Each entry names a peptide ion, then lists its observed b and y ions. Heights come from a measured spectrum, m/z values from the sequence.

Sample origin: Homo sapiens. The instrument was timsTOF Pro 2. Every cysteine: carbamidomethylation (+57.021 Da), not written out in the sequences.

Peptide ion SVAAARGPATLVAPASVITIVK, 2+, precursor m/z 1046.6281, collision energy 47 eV
246.181: 999 = y(2)
359.265: 328 = y(3)
460.313: 385 = y(4)
556.320: 685 = b(6)
573.397: 542 = y(5)
613.342: 171 = b(7)
781.432: 171 = b(9)
927.587: 457 = y(9)
1094.632: 157 = b(12)
1165.669: 742 = b(13)

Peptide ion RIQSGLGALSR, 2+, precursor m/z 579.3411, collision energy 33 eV
375.235: 114 = y(3)
446.272: 681 = y(4)
485.283: 170 = b(4)
503.294: 295 = y(5)
542.305: 715 = b(5)
616.378: 284 = y(6)
655.389: 272 = b(6)
673.399: 749 = y(7)
712.410: 556 = b(7)
760.431: 114 = y(8)
783.447: 511 = b(8)
888.490: 477 = y(9)
896.531: 114 = b(9)
983.563: 999 = b(10)
1001.574: 522 = y(10)

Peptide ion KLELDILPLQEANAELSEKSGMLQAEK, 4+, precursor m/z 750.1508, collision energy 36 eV
413.258: 955 = b(7)++
461.784: 522 = b(8)++
496.266: 488 = y(9)++
582.355: 488 = b(10)++
599.340: 122 = b(5)
604.303: 932 = y(11)++
646.877: 999 = b(11)++
660.845: 411 = y(12)++
712.424: 511 = b(6)
719.376: 333 = y(6)
725.366: 122 = y(13)++
760.885: 122 = y(14)++
774.935: 255 = b(14)++
776.397: 344 = y(7)
817.906: 599 = y(15)++
825.508: 400 = b(7)
853.425: 688 = y(16)++
863.429: 278 = y(8)
917.946: 788 = y(17)++
922.561: 266 = b(8)
981.975: 111 = y(18)++
991.524: 422 = y(9)
1035.645: 266 = b(9)
1038.518: 289 = y(19)++
1143.586: 355 = y(21)++
1163.703: 377 = b(10)
1207.599: 222 = y(11)
1449.725: 122 = y(13)
1477.826: 244 = b(13)

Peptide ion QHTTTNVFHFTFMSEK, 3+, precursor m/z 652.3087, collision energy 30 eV
363.187: 178 = y(3)
468.220: 476 = b(4)
494.228: 392 = y(4)
513.739: 999 = y(8)++
587.273: 285 = y(9)++
641.296: 143 = y(5)
683.311: 595 = b(6)
742.344: 119 = y(6)
744.353: 523 = y(12)++
782.379: 999 = b(7)
794.877: 428 = y(13)++
845.401: 380 = y(14)++
889.412: 535 = y(7)
929.448: 131 = b(8)
1026.471: 595 = y(8)
1173.540: 511 = y(9)
1272.608: 606 = y(10)

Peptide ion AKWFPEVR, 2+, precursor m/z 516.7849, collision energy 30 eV
274.187: 217 = y(2)
386.219: 678 = b(3)
403.230: 348 = y(3)
500.283: 886 = y(4)
533.287: 87 = b(4)
647.351: 999 = y(5)
833.430: 956 = y(6)

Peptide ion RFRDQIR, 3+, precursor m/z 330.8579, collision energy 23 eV
230.643: 999 = b(3)++
288.156: 780 = b(4)++
288.203: 575 = y(2)
304.177: 356 = b(2)
344.198: 643 = y(5)++
352.185: 671 = b(5)++
416.262: 547 = y(3)
417.733: 917 = y(6)++
531.289: 848 = y(4)

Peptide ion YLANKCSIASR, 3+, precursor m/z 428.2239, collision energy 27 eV
277.155: 403 = b(2)
333.188: 768 = y(3)
347.171: 239 = y(6)++
348.192: 358 = b(3)
375.684: 388 = b(6)++
411.219: 179 = y(7)++
419.200: 164 = b(7)++
446.272: 350 = y(4)
462.235: 350 = b(4)
468.240: 507 = y(8)++
503.759: 194 = y(9)++
533.304: 999 = y(5)
560.301: 186 = y(10)++
693.335: 947 = y(6)
750.360: 231 = b(6)
821.430: 291 = y(7)
837.392: 75 = b(7)
935.473: 209 = y(8)

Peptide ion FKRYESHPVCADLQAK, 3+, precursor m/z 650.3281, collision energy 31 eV
432.272: 367 = b(3)
474.738: 367 = b(7)++
501.258: 999 = y(9)++
523.264: 808 = b(8)++
572.799: 176 = b(9)++
645.357: 441 = y(6)
805.387: 881 = y(7)
866.417: 162 = b(14)++
948.469: 735 = b(7)
1001.508: 426 = y(9)

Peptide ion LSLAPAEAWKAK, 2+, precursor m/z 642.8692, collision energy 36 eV
346.245: 333 = y(3)
532.324: 999 = y(4)
603.361: 462 = y(5)
732.404: 548 = y(6)
803.441: 269 = y(7)
900.494: 569 = y(8)
1171.647: 526 = y(11)

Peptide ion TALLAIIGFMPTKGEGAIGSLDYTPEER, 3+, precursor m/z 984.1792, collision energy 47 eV
286.176: 286 = b(3)
304.162: 356 = y(2)
399.260: 999 = b(4)
470.297: 238 = b(5)
530.257: 314 = y(4)
583.381: 384 = b(6)
631.305: 70 = y(5)
772.431: 77 = b(15)++
794.368: 70 = y(6)
861.421: 321 = y(16)++
900.555: 168 = b(9)
909.395: 161 = y(7)
960.471: 265 = y(18)++
1022.479: 70 = y(8)
1025.991: 230 = y(19)++
1099.525: 154 = y(20)++
1109.511: 70 = y(9)
1128.036: 161 = y(21)++
1166.532: 461 = y(10)
1184.578: 182 = y(22)++
1241.120: 217 = y(23)++
1276.639: 259 = y(24)++
1279.616: 168 = y(11)
1414.813: 70 = b(14)
1593.739: 70 = y(15)

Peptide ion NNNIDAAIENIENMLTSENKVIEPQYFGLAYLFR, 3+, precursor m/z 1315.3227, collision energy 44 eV
343.136: 999 = b(3)
456.220: 766 = b(4)
598.335: 183 = y(4)
687.864: 616 = y(11)++
826.405: 416 = b(8)
1221.102: 483 = b(22)++
1260.154: 749 = y(21)++
1285.624: 466 = b(23)++
1374.720: 350 = y(11)
1503.763: 366 = y(12)
1559.781: 500 = y(26)++